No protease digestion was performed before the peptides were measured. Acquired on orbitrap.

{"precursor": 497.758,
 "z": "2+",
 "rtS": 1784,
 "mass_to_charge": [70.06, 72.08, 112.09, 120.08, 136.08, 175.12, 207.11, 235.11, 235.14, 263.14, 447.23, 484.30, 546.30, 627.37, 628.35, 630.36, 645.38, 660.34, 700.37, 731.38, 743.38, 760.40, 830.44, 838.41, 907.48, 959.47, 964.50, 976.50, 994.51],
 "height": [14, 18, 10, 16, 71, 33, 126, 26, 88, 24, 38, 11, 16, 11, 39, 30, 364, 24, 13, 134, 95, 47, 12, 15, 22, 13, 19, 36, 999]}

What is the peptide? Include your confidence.
SFDGSVRAR, probability 99%

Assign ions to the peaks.
y1 175.12, y6 645.38, y7 760.40, y8 907.48, b2 235.11, y4-NH3 484.30, y6-H2O 627.37, y6-NH3 628.35, y7-NH3 743.38, a2 207.11, p 994.51, Imm-V 72.08, Imm-R-NH3 112.09, Imm-F 120.08
Probably mixed in: YVANVGTNR (2+, m/z 497.26): b2 263.14, y4 447.23, y5 546.30, y6 660.34, y7 731.38, y8 830.44